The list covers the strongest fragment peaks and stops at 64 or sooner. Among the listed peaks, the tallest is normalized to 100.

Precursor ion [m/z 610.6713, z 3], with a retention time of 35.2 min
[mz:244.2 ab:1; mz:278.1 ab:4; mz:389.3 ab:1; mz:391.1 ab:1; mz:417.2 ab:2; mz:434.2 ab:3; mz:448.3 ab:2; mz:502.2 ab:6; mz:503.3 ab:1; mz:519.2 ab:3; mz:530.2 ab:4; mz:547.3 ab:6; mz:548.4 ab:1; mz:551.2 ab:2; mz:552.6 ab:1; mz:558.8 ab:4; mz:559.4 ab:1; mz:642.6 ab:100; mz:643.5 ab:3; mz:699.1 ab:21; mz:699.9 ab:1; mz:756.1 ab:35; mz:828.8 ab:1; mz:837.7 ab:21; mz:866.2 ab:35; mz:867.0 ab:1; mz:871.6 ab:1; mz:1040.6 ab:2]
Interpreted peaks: y11^2 642.6; y12^2 +I 699.1; y13^2 +N 756.1; y14^2 +Y 837.7; y15^2 +G 866.2; b4 434.2; b5 +I 547.3; b5-17 530.2; a5 519.2; b5 13C 548.4
Assignment: VGYNIPLSDRVSVWPK 99%
Formula: C85H132N22O23
Precursor error: +4.6 ppm
Observed mass: 1828.992 Da
Order taken from the database: P6-K16

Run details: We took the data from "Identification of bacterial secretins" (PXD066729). Conditions of this sample: organism: Myxococcus xanthus; strain: DK1622; material: cell envelope. Digestion: trypsin. Run on LTQ Orbitrap Elite, fragmented with CID. Fragments were measured at unit resolution, so match them within 0.5 m/z.